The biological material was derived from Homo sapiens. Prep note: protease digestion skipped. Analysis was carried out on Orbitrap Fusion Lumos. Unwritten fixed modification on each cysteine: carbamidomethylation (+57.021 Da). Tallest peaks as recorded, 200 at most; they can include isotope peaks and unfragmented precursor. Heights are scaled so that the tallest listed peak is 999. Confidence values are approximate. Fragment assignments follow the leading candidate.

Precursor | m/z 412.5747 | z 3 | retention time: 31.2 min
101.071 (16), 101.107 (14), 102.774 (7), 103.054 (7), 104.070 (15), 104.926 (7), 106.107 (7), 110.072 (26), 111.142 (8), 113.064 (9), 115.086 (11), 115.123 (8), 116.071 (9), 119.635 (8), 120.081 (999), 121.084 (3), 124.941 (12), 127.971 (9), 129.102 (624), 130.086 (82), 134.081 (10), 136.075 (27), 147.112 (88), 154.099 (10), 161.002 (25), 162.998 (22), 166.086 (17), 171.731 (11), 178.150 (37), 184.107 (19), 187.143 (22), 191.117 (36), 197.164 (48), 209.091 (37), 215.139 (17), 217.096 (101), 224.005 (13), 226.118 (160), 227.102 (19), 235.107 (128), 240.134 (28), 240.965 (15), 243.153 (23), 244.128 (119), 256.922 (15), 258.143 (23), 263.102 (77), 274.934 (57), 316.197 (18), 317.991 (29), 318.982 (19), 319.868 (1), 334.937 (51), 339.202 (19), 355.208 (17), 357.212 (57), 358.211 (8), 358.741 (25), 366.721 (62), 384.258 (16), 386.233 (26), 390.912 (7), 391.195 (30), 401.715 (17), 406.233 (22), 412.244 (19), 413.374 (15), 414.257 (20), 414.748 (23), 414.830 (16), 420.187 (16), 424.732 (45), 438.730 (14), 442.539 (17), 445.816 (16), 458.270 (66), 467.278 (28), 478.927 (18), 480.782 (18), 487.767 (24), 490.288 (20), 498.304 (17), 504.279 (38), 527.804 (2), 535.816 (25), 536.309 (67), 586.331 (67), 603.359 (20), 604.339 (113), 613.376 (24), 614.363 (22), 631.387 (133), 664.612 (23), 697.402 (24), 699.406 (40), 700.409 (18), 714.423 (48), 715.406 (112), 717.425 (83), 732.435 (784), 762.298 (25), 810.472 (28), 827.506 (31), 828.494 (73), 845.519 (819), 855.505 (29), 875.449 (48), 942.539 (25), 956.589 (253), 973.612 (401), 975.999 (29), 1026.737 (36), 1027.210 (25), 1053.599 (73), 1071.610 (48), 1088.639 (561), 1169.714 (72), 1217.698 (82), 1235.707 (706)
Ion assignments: 101.071 immonium Q | 101.107 immonium K | 120.081 immonium F | 121.084 immonium F iso1 | 129.102 y1-H2O | 130.086 y1-NH3 | 147.112 y1 | 187.143 int IT-CO | 215.139 int IT | 235.107 a2 | 244.128 b4-NH3^2 | 258.143 y2-NH3 | 263.102 b2 | 316.197 y5^2 | 357.212 int DKI | 358.211 y6-NH3^2 | 366.721 y6^2 | 391.195 b3 | 414.257 y7-H2O^2 | 414.748 y7-NH3^2 | 424.732 b7^2 | 458.270 int ITSR | 504.279 b4 | 535.816 y9-H2O^2 | 613.376 y5-H2O | 614.363 y5-NH3 | 631.387 y5 | 714.423 y6-H2O | 715.406 y6-NH3 | 732.435 y6 | 827.506 y7-H2O | 828.494 y7-NH3 | 845.519 y7 | 956.589 y8-NH3 | 973.612 y8 | 1088.639 y9 | 1235.707 prec
Plausible peptides:
#1 FDKITSRIQK (confidence 99%)
Modified residues: none; Chemical formula: C55H94N16O16; Monoisotopic mass: 1234.7034 Da; Bonds covered: 7 of 9; From protein: Ribonucleoside-diphosphate reductase large subunit (RRM1, P23921); Observed mass: 1234.702 Da